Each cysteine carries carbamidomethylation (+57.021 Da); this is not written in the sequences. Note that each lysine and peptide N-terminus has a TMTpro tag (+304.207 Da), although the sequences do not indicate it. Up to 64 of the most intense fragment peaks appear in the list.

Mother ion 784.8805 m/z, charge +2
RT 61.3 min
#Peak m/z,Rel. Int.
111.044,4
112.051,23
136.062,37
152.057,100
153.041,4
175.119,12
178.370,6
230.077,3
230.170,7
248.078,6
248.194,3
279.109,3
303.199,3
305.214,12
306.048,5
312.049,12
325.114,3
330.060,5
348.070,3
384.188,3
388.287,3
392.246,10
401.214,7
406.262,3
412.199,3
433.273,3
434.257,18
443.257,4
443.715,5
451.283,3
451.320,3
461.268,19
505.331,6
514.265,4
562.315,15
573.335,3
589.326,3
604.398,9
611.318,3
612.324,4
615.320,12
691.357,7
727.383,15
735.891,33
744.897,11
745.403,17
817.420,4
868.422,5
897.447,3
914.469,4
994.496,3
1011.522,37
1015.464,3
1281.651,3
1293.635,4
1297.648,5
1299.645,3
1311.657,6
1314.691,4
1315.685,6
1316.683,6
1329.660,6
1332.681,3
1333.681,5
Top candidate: AREES[+79.9663]WGPPR - low, 60%
Neutral mass: 1567.746 Da
Fragment assignments: p-H3PO4(2+) 735.891; whole tag 305.214; y1 175.119; y5 612.324

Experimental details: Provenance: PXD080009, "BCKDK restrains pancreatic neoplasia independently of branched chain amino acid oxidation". Organism: Mus musculus. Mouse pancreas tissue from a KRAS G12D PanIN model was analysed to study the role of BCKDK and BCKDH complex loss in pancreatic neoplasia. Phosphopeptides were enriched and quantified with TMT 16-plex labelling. Sample conditions: material: pancreas tissue; extract: phosphopeptide enrichment (Fe-NTA). Protease for the digest: trypsin. Instrument: Orbitrap Fusion Lumos (fragmentation by HCD).